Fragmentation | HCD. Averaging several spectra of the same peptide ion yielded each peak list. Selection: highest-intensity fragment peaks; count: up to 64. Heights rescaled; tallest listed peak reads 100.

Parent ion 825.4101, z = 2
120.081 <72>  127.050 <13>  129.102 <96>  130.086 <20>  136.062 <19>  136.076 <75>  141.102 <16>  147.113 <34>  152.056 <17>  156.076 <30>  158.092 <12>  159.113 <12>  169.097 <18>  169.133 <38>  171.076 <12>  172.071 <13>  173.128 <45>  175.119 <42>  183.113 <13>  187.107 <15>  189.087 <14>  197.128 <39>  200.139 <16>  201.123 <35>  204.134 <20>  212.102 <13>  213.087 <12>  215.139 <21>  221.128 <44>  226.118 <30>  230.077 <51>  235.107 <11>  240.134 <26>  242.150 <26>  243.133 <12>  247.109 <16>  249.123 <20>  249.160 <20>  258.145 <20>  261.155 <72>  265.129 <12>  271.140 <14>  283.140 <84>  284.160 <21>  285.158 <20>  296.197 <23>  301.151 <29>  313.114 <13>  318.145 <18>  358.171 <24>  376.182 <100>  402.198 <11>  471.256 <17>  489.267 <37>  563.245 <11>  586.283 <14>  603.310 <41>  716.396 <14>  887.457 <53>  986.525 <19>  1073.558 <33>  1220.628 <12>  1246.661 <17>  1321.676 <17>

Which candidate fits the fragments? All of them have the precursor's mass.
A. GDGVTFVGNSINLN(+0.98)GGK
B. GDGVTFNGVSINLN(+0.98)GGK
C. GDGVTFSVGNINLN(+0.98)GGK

C: GDGVTFSVGNINLN(+0.98)GGK. A count of matched b and y ions gives 11 for A, 11 for B and 13 for C.

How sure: secure
Ion assignments: {"imm. F": 120.081, "y1-H2O": 129.102, "y1-NH3": 130.086, "y1": 147.113, "y2-NH3": 187.107, "y2": 204.134, "b3": 230.077, "int(GVT-H2O)": 240.134, "int(GVT)": 258.145, "y3": 261.155, "int(VGN)": 271.140, "int(GNI)": 285.158, "y4-H2O": 358.171, "y4": 376.182, "y5": 489.267, "y6-NH3": 586.283, "y6": 603.310, "y7": 716.396, "y9": 887.457, "y10": 986.525, "y11": 1073.558, "y12": 1220.628, "y13": 1321.676}